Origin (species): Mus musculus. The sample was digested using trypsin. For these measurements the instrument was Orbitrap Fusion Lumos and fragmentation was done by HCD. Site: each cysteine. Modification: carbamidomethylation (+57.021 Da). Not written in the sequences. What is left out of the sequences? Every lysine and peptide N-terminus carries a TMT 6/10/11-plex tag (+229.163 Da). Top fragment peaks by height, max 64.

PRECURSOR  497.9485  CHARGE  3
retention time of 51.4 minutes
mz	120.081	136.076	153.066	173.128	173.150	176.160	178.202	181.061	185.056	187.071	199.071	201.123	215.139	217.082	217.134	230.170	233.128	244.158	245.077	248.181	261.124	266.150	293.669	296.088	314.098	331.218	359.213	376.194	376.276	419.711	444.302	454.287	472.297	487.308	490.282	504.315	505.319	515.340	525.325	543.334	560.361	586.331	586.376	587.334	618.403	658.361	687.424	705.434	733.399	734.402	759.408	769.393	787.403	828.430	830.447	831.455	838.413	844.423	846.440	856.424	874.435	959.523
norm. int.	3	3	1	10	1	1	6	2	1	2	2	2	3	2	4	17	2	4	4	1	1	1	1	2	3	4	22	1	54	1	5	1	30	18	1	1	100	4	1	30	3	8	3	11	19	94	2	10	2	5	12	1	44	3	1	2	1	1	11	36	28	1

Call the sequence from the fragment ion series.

The precursor is at m/z 497.9485, its charge is 3+, and its neutral mass is 1490.824 Da.

y ions in order from the C-terminus, measured from water plus a proton (19.018):
y1 376.276: +357.258 = K(+229.16)
y2 505.319: +129.043 = E
y3 618.403: +113.084 = L/I
y4 705.434: +87.031 = S
From the end of the y ladder to the whole peptide (MH+): 786.40 = a gap (residues unknown)

The b series goes from the N-terminus, and its starting value is a proton (1.007):
b1 359.213: +358.206 = E with the terminal +229.16
b2 472.297: +113.084 = L/I
b3 543.334: +71.037 = A
b4 658.361: +115.027 = D
b5 787.403: +129.042 = E
b6 874.435: +87.032 = S
From the last b ion up to MH+ less water: 599.39 = a gap (residues unknown)

It matches ELADESLEK, which is 1490.823 Da by calculation. The steps do not tell L from I, so the letters chosen there are not shown by the ladders.

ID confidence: 99%
Explained peaks: 376.276 (y(1)) | 505.319 (y(2)) | 618.403 (y(3)) | 705.434 (y(4)) | 359.213 (b(1)) | 472.297 (b(2)) | 543.334 (b(3)) | 658.361 (b(4)) | 787.403 (b(5)) | 874.435 (b(6)) | 487.308 (y(2)-H2O) | 244.158 (y(2)-H2O^2+) | 687.424 (y(4)-H2O) | 454.287 (b(2)-H2O) | 525.325 (b(3)-H2O) | 769.393 (b(5)-H2O) | 856.424 (b(6)-H2O) | 331.218 (a(1)) | 444.302 (a(2)) | 515.340 (a(3)) | 759.408 (a(5)) | 846.440 (a(6)) | 173.128 (internal SL-CO) | 187.071 (internal AD) | 199.071 (internal ES-H2O) | 201.123 (internal SL) | 217.082 (internal ES) | 245.077 (internal DE) | 230.170 (tag ion)